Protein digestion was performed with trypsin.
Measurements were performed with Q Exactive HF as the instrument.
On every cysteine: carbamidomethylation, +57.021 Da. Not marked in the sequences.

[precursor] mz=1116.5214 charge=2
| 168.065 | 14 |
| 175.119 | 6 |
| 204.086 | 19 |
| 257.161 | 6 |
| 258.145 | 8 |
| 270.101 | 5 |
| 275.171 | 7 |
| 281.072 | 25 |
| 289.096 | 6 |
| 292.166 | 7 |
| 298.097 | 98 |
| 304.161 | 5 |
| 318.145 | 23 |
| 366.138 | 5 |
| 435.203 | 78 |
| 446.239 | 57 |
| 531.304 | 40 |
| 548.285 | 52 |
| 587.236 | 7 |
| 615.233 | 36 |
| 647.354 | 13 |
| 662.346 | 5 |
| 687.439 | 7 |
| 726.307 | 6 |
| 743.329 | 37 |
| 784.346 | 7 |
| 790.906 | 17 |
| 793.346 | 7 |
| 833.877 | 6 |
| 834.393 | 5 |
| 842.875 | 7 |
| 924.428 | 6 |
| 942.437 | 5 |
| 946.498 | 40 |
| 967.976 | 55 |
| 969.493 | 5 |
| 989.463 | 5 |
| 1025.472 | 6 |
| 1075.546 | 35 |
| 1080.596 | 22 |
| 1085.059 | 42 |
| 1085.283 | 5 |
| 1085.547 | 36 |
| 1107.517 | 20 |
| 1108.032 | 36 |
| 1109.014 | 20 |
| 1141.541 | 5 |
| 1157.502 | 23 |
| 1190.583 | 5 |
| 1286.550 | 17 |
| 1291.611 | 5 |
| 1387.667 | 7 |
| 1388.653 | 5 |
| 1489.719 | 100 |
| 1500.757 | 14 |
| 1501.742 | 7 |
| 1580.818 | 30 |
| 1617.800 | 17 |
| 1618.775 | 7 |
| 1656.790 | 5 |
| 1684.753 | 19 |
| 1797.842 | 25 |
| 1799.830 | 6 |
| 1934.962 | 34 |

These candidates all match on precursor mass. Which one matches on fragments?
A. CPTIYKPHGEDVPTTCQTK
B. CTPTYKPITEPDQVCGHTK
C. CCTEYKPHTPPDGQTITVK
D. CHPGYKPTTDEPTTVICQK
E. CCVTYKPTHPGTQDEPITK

Answer D: CHPGYKPTTDEPTTVICQK. Matching the b and y ions to the spectrum gives 0 for A, 1 for B, 1 for C, 21 for D and 1 for E.

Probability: 99%
Ions assigned:
  257.161 y2-H2O
  258.145 y2-NH3
  270.101 a2
  275.171 y2
  289.096 internal-CQ
  292.166 internal-YK
  298.097 b2
  318.145 internal-PGY
  435.203 y3
  446.239 internal-PGYK
  548.285 y4
  587.236 a5
  615.233 b5
  647.354 y5
  726.307 b6-NH3
  743.329 b6
  784.346 b14-H2O^2
  793.346 b14^2
  833.877 b15-H2O^2
  842.875 b15^2
  946.498 y8
  967.976 y17^2
  1075.546 y9
  1107.517 prec-H2O^2
  1157.502 b10
  1190.583 y10
  1286.550 b11
  1291.611 y11
  1489.719 y13
  1617.800 y14
  1684.753 b15
  1797.842 b16
  1934.962 y17